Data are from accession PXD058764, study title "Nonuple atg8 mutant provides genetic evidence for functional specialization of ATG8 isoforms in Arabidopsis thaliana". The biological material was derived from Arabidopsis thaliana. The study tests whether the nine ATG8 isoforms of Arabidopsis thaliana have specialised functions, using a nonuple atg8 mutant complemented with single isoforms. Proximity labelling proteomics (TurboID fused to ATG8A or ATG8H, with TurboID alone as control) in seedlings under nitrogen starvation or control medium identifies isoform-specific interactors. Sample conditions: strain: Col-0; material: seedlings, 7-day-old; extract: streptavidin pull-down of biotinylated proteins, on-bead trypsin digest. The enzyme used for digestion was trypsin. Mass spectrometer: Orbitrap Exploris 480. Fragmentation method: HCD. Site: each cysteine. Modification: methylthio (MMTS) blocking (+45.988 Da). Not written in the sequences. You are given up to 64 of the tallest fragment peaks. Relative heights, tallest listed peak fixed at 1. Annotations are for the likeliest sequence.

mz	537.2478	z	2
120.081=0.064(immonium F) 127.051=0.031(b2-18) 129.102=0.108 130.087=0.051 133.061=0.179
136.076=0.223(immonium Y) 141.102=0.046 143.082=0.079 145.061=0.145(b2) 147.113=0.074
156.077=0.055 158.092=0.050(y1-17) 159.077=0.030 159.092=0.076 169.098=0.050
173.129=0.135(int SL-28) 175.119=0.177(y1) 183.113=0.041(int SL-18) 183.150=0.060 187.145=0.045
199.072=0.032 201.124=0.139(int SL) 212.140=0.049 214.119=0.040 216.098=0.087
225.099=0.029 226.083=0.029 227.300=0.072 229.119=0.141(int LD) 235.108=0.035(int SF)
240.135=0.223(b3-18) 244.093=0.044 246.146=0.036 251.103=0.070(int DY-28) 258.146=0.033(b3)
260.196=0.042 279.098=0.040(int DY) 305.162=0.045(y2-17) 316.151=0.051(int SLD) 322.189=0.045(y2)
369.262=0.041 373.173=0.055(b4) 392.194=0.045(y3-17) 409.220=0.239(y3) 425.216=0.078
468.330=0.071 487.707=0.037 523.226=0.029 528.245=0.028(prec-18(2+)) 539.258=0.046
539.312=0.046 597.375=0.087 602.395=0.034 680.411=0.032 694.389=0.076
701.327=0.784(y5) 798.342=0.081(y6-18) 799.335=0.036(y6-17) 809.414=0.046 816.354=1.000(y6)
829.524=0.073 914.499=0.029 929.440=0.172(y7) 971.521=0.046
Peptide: GSLDYESFR
Est. probability: 0.99
Precursor mass error: -1.4 ppm
Bonds covered: 6 of 8
Residues the ladder does not order: G1-S2, Y5-E6